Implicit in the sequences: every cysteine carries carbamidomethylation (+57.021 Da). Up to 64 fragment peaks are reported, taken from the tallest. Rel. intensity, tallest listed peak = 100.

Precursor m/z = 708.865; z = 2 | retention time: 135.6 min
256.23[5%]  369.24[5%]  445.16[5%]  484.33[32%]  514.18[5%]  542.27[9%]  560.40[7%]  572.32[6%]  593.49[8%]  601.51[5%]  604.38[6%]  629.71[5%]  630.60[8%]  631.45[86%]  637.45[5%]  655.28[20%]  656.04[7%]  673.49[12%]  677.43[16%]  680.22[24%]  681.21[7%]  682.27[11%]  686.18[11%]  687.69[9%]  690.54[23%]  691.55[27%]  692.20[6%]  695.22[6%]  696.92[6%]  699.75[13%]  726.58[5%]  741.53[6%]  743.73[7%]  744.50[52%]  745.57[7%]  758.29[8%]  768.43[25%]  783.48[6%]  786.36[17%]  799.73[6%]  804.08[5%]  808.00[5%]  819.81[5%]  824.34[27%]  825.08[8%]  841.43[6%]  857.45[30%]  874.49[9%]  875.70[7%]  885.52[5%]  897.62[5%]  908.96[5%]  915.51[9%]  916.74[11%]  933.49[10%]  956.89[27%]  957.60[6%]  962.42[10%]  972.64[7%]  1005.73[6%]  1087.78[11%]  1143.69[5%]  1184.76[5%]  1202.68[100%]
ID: TIDDDLLFDIAR[+10.0083]
Estimated confidence: very high, 99%
Elemental formula: C56[13C]6H99N11[15N]4O22
Calculated monoisotopic mass: 1415.7172 Da
Intensity explained: 55%
Backbone bonds with an ion: 9 of 11
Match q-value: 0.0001
Protein: 5-methyltetrahydropteroyltriglutamate--homocysteine methyltransferase (metE, A6QE38)
Neutral mass: 1415.715 Da
Order not fixed by the main ion series: T1-I2, A11-R12
Peak identities:
mz,ion
256.23,y2+
369.24,y3+
445.16,b4+
484.33,y4+
542.27,b5-H2O+
560.40,b5+
631.45,y5+
655.28,b6-H2O+
673.49,b6+
699.75,p-H2O++
726.58,y6-H2O+
744.50,y6+
745.57,y6+ isotope
768.43,b7-H2O+
786.36,b7+
857.45,y7+
915.51,b8-H2O+
933.49,b8+
972.64,y8+
1087.78,y9+
1143.69,b10-H2O+
1202.68,y10+

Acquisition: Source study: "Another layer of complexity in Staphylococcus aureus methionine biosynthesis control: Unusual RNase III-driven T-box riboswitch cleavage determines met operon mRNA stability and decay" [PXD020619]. organism=Staphylococcus aureus subsp. aureus str. Newman. Protein digestion was performed with trypsin. Ion dissociation was performed by CID. Fragment m/z values are accurate only to about 0.5.